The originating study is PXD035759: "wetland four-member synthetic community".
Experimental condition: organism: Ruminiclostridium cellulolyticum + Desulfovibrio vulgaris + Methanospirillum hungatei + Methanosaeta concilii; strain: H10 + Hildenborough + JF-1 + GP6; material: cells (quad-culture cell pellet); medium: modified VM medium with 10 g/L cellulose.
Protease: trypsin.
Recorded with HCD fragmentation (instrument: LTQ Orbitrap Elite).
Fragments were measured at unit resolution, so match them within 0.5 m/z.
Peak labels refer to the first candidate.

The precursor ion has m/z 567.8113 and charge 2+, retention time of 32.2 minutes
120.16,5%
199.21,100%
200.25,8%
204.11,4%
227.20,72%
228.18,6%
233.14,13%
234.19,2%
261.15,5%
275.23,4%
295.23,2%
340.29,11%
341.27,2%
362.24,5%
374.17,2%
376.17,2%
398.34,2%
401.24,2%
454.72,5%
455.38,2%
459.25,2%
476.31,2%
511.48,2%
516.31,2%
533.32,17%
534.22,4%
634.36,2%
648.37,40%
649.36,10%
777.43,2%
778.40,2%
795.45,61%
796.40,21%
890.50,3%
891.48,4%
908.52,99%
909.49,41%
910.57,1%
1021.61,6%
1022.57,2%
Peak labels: a2 at 199.21 | y9 at 908.52 | b2 at 227.20 | y8 at 795.45 | y9 M+1 at 909.49 | y7 at 648.37 | y8 M+1 at 796.40 | y6 at 533.32 | b3 at 340.29 | y7 M+1 at 649.36 | y10 at 1021.61 | Imm-F at 120.16 | y4 at 362.24 | y9(2+) at 454.72 | y9-NH3 at 891.48 | y6 M+1 at 534.22 | y3 at 275.23 | y2 at 204.11 | y9-H2O at 890.50 | y10 M+1 at 1022.57 | y6-NH3 at 516.31 | y8-H2O at 777.43 | y8(2+) at 398.34 | y5 at 476.31 | y5-NH3 at 459.25
Proposed sequence: LILFDGNSAGK (firm)
Modifications: none
Chemical formula: C51H83N13O16
Intensity explained: 91%
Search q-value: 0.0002
Protein: DUF4825 domain-containing protein (Ccel_0433, B8I5Z9)
Protein's organism: Ruminiclostridium cellulolyticum
Precursor neutral mass: 1133.608 Da
Residues whose order the peaks leave open: G10-K11